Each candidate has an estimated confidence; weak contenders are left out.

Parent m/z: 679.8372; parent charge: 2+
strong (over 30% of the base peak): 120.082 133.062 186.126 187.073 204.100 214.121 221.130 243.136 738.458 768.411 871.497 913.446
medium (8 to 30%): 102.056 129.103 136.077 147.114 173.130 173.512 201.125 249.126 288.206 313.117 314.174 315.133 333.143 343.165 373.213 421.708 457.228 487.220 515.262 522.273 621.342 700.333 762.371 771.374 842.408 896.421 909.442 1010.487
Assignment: NVSGQDVAAALEAN (firm, 99%)
Modified residues: none | Formula: C55H91N17O23 | Bond coverage: 8 of 13 | Taxon: Saccharomyces cerevisiae | Stretches of unproven order: N1-V2, S3-V7
Ion assignments: y_1 133.062; y_2 204.100; y_3 333.143; b_2 214.121; b_7 700.333; b_8 771.374; b_9 842.408; b_10 913.446; y_2-17 187.073; y_3-18 315.133; b_10-17 896.421; a_2 186.126; internal LE 243.136; internal ALE 314.174; internal QDV 343.165; immonium E 102.056

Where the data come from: The biological source of the sample is Saccharomyces cerevisiae. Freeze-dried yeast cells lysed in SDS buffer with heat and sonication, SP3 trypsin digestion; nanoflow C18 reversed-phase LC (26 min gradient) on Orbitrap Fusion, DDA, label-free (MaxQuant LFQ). The sample: method: nano C18 LC, Orbitrap Fusion DDA, label-free. Peptides were produced with trypsin as the protease. Fragment ions were generated by HCD.